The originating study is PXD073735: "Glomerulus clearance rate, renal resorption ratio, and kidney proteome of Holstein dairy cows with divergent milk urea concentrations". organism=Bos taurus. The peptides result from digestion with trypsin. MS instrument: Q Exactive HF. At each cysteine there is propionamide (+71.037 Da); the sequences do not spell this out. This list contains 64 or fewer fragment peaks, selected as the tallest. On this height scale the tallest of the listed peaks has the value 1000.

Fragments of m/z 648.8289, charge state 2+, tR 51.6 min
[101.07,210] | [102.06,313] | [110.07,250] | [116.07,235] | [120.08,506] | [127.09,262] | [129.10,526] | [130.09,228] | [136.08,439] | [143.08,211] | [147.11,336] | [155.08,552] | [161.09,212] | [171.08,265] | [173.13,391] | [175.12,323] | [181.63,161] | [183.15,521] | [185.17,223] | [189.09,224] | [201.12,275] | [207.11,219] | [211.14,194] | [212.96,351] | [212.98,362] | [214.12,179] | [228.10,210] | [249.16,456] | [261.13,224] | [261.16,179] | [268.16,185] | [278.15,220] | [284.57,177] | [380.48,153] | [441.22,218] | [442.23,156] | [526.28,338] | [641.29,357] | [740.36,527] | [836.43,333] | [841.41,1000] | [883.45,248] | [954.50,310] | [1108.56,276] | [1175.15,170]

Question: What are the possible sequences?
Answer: STGPITVAEYMK
Match confidence: 99%

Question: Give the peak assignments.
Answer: 841.41 = y_7 | 740.36 = y_6 | 129.10 = y_1-H2O | 136.08 = immonium Y | 641.29 = y_5 | 526.28 = y_9 2+ | 147.11 = y_1 | 102.06 = immonium E | 954.50 = y_8 | 1108.56 = y_10 | 171.08 = b_2-H2O | 130.09 = y_1-NH3 | 189.09 = b_2 | 261.13 = y_2-NH3 | 278.15 = y_2 | 441.22 = y_3 | 161.09 = a_2 | 228.10 = b_3-H2O | 268.16 = internal GPI